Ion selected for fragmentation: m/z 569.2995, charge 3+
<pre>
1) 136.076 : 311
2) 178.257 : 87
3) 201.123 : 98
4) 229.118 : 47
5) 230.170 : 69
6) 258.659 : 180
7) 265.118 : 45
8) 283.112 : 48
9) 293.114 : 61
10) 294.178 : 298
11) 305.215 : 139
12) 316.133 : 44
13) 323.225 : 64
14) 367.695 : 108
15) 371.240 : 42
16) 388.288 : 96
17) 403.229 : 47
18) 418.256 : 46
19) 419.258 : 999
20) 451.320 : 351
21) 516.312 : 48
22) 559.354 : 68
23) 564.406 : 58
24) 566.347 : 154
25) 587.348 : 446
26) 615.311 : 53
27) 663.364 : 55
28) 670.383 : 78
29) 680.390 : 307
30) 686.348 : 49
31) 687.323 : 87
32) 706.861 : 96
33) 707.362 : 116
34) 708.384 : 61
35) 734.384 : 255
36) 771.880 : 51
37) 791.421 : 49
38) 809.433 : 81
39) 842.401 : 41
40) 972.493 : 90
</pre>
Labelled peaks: 451.320 y1+, 566.347 y2+, 680.390 y3+, 809.433 y4+, 972.493 y5+, 419.258 b1+, 516.312 b2+, 587.348 b3+, 734.384 b4+, 663.364 y3-NH3+, 791.421 y4-H2O+, 670.383 b4-CH4SO+, 559.354 a3+, 265.118 internal YE-CO, 293.114 internal YE, 316.133 internal PAM[Oxidation], 136.076 imm Y, 305.215 intact tag
Potential peptides:
1. [TMTpro]-NPAM[Oxidation]YENDK[TMTpro] (confidence 90%)
Theoretical neutral mass: 1704.8638 Da
Intensity explained: 66%
Precursor neutral mass: 1704.877 Da
Stretches of unproven order: none

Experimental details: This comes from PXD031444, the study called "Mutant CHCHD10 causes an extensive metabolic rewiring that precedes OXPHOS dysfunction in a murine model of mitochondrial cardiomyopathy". Organism of origin: Mus musculus. Sample conditions: material: heart. The protein sample was treated with trypsin for digestion. Instrument: Orbitrap Fusion Lumos; fragmentation: HCD.